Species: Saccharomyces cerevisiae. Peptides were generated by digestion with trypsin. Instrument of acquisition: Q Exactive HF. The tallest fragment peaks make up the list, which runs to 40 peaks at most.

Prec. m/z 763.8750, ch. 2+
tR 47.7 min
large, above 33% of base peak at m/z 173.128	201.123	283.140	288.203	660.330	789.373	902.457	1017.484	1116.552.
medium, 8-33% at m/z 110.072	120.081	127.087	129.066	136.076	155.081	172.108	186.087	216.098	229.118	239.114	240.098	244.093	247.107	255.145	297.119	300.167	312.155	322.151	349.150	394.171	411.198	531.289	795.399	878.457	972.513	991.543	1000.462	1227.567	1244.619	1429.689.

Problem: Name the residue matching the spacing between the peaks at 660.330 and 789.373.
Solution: The spacing comes out at 129.043. That corresponds to glutamate (E), residue mass 129.043.

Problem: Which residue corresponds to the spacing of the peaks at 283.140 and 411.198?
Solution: Observed 128.058, residue mass 128.059, matched to glutamine (Q).

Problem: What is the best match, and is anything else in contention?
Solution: PGQQVDLEENEIR
Confidence: confident
Other contenders: none

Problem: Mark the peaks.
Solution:
- 1017.484: y8
- 902.457: y7
- 283.140: b3
- 1116.552: y9
- 288.203: y2
- 201.123: DL-CO internal
- 660.330: y5
- 789.373: y6
- 531.289: y4
- 411.198: b4
- 255.145: a3
- 155.081: b2
- 186.087: GQ internal
- 1244.619: y10
- 244.093: EN internal
- 394.171: b4-NH3
- 229.118: DL internal
- 1429.689: y12
- 127.087: a2
- 216.098: EN-CO internal
- 1000.462: y8-NH3

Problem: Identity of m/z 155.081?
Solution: The identity of the m/z 155.081 peak is b2: the first 2 residues (PG), charge 1+.